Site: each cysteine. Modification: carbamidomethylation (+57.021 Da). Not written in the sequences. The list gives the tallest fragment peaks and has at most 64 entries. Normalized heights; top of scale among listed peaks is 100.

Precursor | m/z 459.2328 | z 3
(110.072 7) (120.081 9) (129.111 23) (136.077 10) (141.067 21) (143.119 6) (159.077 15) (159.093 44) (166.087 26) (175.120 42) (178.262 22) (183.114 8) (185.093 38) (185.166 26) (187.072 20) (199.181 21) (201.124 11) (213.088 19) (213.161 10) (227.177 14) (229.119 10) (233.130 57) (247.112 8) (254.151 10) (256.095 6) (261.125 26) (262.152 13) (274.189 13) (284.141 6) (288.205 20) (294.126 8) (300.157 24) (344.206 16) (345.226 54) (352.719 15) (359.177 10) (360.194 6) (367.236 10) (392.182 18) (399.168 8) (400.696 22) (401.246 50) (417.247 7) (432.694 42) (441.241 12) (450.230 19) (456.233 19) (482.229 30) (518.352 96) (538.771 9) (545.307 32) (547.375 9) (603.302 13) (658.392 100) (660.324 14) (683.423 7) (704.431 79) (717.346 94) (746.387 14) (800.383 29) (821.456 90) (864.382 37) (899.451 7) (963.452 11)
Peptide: ADLLVM[Oxidation]GGFGHSR
Probability correct: 0.99
PTMs: oxidation on M6
Elemental formula: C59H94N18O18S
Theoretical neutral mass: 1374.6714 Da
Precursor error: +3.7 ppm
Explained intensity: 31%
Source protein: Universal stress UspA protein (RHE_PC00109, Q2K1F4)
Organism: Rhizobium etli
Order not shown by the fragments: A1-D2, G10-H11
Peak assignments:
(110.072 7)(imm(H)) (120.081 9)(imm(F)) (129.111 23)(n/a) (136.077 10)(n/a) (141.067 21)(n/a) (143.119 6)(n/a) (159.077 15)(a2) (159.093 44)(n/a) (166.087 26)(n/a) (175.120 42)(y1) (178.262 22)(n/a) (183.114 8)(n/a) (185.093 38)(n/a) (185.166 26)(n/a) (187.072 20)(b2) (199.181 21)(n/a) (201.124 11)(n/a) (213.088 19)(n/a) (213.161 10)(n/a) (227.177 14)(n/a) (229.119 10)(n/a) (233.130 57)(n/a) (247.112 8)(n/a) (254.151 10)(n/a) (256.095 6)(n/a) (261.125 26)(n/a) (262.152 13)(y2) (274.189 13)(n/a) (284.141 6)(n/a) (288.205 20)(n/a) (294.126 8)(n/a) (300.157 24)(b3) (344.206 16)(n/a) (345.226 54)(n/a) (352.719 15)(n/a) (359.177 10)(y7++) (360.194 6)(internal-LVM[Oxidation]) (367.236 10)(n/a) (392.182 18)(n/a) (399.168 8)(n/a) (400.696 22)(y8-CH4SO++) (401.246 50)(n/a) (417.247 7)(n/a) (432.694 42)(y8++) (441.241 12)(n/a) (450.230 19)(y9-CH4SO++) (456.233 19)(y4) (482.229 30)(y9++) (518.352 96)(n/a) (538.771 9)(y10++) (545.307 32)(n/a) (547.375 9)(n/a) (603.302 13)(y5) (658.392 100)(n/a) (660.324 14)(y6) (683.423 7)(n/a) (704.431 79)(n/a) (717.346 94)(y7) (746.387 14)(n/a) (800.383 29)(y8-CH4SO) (821.456 90)(n/a) (864.382 37)(y8) (899.451 7)(y9-CH4SO) (963.452 11)(y9)

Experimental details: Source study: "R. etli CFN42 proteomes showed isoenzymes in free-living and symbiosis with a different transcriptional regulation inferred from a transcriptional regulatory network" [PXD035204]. The sample derives from Rhizobium etli CFN 42. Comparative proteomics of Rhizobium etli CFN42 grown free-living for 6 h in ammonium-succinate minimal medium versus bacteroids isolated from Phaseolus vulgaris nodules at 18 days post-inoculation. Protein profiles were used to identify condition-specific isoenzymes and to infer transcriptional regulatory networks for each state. Conditions of this sample: strain: CFN42; material: bacteroids from root nodules; setting: symbiosis with Phaseolus vulgaris; time: 18 days post-inoculation. Protease used: trypsin. Mass spectrometer: LTQ. Fragmentation method: HCD.